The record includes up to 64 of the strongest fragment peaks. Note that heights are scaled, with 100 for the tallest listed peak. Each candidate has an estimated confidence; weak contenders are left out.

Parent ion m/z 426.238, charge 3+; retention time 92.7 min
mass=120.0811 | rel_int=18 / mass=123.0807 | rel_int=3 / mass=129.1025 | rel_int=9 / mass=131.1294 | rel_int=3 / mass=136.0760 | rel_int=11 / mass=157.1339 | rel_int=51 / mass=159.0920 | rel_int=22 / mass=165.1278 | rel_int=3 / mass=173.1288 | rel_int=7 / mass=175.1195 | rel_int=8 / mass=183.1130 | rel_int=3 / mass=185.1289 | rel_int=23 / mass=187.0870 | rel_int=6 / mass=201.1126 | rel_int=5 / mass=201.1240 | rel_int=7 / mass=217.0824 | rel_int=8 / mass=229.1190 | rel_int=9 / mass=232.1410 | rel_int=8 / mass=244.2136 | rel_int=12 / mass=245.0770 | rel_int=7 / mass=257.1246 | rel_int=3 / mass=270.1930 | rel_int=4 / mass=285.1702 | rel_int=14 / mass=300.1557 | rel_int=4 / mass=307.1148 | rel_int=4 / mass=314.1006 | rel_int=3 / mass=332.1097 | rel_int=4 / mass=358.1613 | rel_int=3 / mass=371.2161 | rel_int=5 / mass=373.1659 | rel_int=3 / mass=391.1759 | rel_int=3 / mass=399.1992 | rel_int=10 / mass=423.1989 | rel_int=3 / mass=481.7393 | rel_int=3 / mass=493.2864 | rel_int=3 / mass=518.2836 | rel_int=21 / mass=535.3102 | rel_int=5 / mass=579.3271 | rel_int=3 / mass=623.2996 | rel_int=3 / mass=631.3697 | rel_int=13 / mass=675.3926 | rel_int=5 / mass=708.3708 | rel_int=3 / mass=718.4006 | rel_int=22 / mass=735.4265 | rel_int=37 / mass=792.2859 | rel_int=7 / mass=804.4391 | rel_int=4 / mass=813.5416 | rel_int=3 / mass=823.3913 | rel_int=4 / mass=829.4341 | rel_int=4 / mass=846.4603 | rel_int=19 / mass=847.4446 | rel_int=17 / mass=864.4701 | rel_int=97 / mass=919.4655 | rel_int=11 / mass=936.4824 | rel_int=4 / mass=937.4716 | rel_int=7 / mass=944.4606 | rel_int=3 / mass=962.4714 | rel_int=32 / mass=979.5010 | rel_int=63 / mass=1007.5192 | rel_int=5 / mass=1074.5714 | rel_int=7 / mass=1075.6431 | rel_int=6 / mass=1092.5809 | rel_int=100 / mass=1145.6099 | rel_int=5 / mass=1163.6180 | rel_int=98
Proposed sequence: LALDESLFRGR
Estimated confidence: 99%
Calculated monoisotopic mass: 1275.6935 Da
Intensity explained: 79%
Protein match: Polyadenylate-binding protein 2 (PABPN1, Q86U42)
Organism: Homo sapiens
Fragment ions: 1092.58: y9; 1163.62: y10; 864.47: y7; 979.50: y8; 157.13: a2; 735.43: y6; 962.47: y8-NH3; 185.13: b2; 718.40: y6-NH3; 518.28: y4-NH3; 846.46: y7-H2O; 120.08: Imm-F; 847.44: y7-NH3; 631.37: y5-NH3; 229.12: internal-LD; 217.08: internal-ES; 232.14: y2; 175.12: y1; 201.12: internal-SL; 173.13: internal-SL-CO; 1074.57: y9-H2O; 245.08: internal-DE; 535.31: y4; 371.22: y3-NH3; 1145.61: y10-H2O; 332.11: internal-DES; 300.16: internal-ALD; 183.11: internal-SL-H2O; 358.16: internal-LDE; 481.74: y8-NH3^2; 314.10: internal-DES-H2O

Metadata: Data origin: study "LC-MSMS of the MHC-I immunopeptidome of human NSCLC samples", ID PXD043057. Sample from Homo sapiens. Sample conditions: material: lung tumor tissue; clinical group: non-small cell lung carcinoma; extract: MHC class I immunoprecipitation (W6/32), eluted peptides. Digestion protocol: none (no protease). Analysis was carried out on orbitrap.